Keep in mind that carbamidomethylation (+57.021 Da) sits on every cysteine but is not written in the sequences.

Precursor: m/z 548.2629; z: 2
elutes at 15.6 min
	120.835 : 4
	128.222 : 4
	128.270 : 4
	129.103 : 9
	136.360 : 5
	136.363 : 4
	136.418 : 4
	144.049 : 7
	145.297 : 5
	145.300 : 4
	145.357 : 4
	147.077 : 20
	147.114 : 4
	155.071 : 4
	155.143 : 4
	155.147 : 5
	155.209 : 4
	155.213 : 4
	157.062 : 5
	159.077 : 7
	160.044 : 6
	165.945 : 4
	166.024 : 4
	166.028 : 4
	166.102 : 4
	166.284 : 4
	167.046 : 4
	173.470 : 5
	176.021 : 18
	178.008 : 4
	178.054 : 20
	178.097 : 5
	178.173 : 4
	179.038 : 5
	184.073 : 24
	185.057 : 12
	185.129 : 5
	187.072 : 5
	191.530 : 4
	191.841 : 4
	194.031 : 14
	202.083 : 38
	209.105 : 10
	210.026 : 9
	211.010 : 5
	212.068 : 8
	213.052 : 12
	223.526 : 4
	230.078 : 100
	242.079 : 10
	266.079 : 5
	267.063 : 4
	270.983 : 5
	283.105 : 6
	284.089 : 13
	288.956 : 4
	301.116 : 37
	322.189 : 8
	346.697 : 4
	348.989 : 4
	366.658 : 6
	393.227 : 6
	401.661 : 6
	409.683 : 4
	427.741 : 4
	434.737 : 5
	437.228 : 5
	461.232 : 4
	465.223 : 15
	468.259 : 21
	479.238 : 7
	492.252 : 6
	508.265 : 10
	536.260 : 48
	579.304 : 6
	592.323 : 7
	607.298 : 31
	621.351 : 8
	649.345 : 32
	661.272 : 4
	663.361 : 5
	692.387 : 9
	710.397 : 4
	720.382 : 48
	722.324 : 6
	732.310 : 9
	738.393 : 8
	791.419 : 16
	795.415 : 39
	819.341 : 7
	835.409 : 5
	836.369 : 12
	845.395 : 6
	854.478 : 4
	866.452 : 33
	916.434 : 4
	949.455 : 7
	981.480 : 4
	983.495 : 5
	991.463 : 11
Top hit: NDAGGNVHAIAG 0.99
Modifications: none | Elemental formula: C44H70N16O17 | Intensity explained: 37% | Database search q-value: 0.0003 | Precursor neutral mass: 1094.511 Da | Peptide ends: one end was not made by the enzyme
Assignments:
147.077,y2
468.259,y5
738.393,y8
795.415,y9
866.452,y10
981.480,y11
230.078,b2
301.116,b3
836.369,b9
949.455,b10
212.068,b2-H2O
213.052,b2-NH3
283.105,b3-H2O
284.089,b3-NH3
819.341,b9-NH3
409.683,b9-H2O++
202.083,a2
322.189,HAI internal
393.227,HAIA internal

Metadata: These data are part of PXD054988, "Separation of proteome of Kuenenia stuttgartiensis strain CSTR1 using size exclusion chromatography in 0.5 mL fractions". This one is from Candidatus Kuenenia stuttgartensis. Conditions of this sample: run type: fraction series; strain: CSTR1; material: cell extract; extract: size exclusion fraction F3 (0.5 mL); fraction: F3. The protease used was trypsin. Recorded with HCD fragmentation (instrument: Orbitrap Fusion).